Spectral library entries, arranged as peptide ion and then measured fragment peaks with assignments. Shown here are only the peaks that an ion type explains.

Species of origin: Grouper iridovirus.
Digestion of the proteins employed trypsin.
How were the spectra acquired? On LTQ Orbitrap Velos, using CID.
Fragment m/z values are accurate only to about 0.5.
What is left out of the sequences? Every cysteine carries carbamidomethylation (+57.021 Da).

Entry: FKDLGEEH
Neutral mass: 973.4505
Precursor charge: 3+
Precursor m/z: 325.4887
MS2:
- 319.5/100 parent-18^3
- 414.3/92 y3 or y7^2
- 471.2/29 y4
- 236.1/18 y4^2
- 281.2/15 b5^2
- 391.3/13 b3
- 285.2/11 y2
- 504.3/11 b4
- 472.2/8 y4+i
- 156.1/8 y1
- 401.4/7 b7-18^2
$$$$
Certainty: 95%

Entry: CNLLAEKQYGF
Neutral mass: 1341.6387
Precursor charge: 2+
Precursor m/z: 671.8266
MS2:
- 662.9/100 parent-18^2
- 842.4/82 y7
- 771.3/59 y6
- 388.1/59 b3
- 642.3/53 y5
- 955.5/47 y8
- 957.5/41 b8
- 501.3/28 b4
- 572.3/24 b5
$$$$
Certainty: 99%